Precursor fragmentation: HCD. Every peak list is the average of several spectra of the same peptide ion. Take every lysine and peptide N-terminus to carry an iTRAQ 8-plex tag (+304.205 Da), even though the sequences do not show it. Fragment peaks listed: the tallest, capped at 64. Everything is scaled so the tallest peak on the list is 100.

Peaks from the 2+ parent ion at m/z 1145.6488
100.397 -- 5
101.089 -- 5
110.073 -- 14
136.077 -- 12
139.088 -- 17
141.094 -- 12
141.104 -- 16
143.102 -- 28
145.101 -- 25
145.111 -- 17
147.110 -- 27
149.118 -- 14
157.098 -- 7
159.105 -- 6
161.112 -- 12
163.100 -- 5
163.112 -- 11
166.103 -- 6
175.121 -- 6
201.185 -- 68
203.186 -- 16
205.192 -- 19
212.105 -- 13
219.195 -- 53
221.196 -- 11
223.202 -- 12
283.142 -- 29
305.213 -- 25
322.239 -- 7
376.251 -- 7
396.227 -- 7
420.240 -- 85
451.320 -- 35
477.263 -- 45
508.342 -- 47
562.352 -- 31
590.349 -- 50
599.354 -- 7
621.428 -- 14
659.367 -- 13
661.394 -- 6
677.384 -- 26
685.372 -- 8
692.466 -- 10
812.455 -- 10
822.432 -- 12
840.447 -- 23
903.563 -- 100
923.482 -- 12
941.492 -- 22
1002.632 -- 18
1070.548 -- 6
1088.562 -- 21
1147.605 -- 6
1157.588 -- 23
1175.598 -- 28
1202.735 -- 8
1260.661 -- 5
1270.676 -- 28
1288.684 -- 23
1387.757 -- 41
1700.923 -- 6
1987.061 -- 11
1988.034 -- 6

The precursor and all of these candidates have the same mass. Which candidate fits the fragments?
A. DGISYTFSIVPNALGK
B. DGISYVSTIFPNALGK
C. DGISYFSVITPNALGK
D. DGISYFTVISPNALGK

Option A: DGISYTFSIVPNALGK. Matched b and y ions per candidate: 17 for A, 12 for B, 12 for C and 14 for D.

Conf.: 0.99
Annotated peaks:
imm(Y) 136.077
internal PN 212.105
internal PNA 283.142
tag ion 305.213
internal PNAL 396.227
b(1)+ 420.240
y(1)+ 451.320
b(2)+ 477.263
y(2)+ 508.342
a(3)+ 562.352
b(3)+ 590.349
y(3)+ 621.428
b(4)-H2O+ 659.367
b(4)+ 677.384
y(4)+ 692.466
a(5)+ 812.455
b(5)-H2O+ 822.432
b(5)+ 840.447
y(6)+ 903.563
b(6)-H2O+ 923.482
b(6)+ 941.492
y(7)+ 1002.632
b(7)-H2O+ 1070.548
b(7)+ 1088.562
a(8)+ 1147.605
b(8)-H2O+ 1157.588
b(8)+ 1175.598
y(9)+ 1202.735
b(9)-H2O+ 1270.676
b(9)+ 1288.684
b(10)+ 1387.757